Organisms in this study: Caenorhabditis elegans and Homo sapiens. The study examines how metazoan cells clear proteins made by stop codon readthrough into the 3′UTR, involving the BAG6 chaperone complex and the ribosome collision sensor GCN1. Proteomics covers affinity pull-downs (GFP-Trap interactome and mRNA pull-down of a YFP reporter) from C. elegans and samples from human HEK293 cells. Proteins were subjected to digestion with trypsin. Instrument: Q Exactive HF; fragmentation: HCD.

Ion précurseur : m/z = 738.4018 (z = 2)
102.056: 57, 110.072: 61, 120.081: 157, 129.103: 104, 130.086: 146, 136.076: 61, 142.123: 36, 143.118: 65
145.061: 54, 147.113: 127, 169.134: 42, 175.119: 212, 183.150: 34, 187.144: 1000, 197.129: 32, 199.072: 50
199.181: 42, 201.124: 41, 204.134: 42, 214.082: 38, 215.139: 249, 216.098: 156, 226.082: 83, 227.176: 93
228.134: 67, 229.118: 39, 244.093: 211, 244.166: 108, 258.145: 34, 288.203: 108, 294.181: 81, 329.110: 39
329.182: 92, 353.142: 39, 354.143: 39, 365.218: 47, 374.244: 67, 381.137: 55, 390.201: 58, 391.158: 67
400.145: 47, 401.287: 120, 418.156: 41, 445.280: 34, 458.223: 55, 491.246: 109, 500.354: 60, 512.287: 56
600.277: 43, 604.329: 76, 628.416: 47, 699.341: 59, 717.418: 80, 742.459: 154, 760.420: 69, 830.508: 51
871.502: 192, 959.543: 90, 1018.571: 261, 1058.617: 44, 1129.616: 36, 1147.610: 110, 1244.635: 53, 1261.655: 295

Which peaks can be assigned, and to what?
y1: 175.119
y2: 288.203
y3: 401.287
y4: 500.354
y5: 628.416
y6: 742.459
y7: 871.502
y8: 1018.571
y9: 1147.610
y10: 1261.655
b2: 215.139
b3: 329.182
b4: 458.223
y10-NH3: 1244.635
b2-H2O: 197.129
a2: 187.144
internal-LL-CO: 199.181
internal-NE-CO: 216.098
internal-NE-H2O: 226.082
internal-LL: 227.176
internal-IN: 228.134
internal-NE: 244.093
internal-NEF: 391.158
immonium E: 102.056
immonium F: 120.081

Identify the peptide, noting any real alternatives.
  TINEFENQVLLR [confident]

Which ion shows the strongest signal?
Ion: a2. m/z: 187.144. Corresponds to the first 2 residues (TI), charge 1+, minus CO.